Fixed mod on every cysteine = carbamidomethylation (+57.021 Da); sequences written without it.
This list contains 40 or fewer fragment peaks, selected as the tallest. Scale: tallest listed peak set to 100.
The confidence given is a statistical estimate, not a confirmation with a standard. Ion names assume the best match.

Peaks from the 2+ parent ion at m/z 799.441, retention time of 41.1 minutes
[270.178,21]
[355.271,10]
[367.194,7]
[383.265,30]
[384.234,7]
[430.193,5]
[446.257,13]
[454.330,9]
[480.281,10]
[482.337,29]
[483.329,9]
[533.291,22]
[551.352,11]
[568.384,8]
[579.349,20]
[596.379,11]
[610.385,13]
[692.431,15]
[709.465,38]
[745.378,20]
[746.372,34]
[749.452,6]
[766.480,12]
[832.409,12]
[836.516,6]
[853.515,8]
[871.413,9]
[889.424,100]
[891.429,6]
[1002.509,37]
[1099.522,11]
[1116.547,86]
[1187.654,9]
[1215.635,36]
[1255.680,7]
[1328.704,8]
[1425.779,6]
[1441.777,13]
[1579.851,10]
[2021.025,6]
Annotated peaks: {"b3": 270.178, "a4": 355.271, "b4": 383.265, "y4": 446.257, "b5": 482.337, "y5": 533.291, "a6": 568.384, "b6-NH3": 579.349, "b6": 596.379, "b7-NH3": 692.431, "b7": 709.465, "y7": 745.378, "b8-NH3": 749.452, "b8": 766.480, "y8": 832.409, "b9": 853.515, "y9-H2O": 871.413, "y9": 889.424, "y10": 1002.509, "y11-NH3": 1099.522, "y11": 1116.547, "y12": 1215.635, "y13": 1328.704, "y14": 1441.777}
Assignment: GVLLVNLGSPDSPTTK
Chance of being right: 99%
Other contenders: none
PTMs: none; Chemical formula: C70H120N18O24; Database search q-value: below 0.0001; Source protein: Ferrochelatase (hemH, A0A1J7BUK0); Position in protein: 3-18; Precursor neutral mass: 1596.867 Da; Residues the ladder does not order: G1-V2, P10-D11, P13-K16

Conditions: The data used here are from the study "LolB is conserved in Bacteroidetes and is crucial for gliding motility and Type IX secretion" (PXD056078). The sample is from Flavobacterium johnsoniae. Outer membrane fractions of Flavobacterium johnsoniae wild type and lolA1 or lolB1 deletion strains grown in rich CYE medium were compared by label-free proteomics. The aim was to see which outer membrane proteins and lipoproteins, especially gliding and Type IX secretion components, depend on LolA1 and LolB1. The proteins had been digested by trypsin. Spectra were acquired on timsTOF Pro.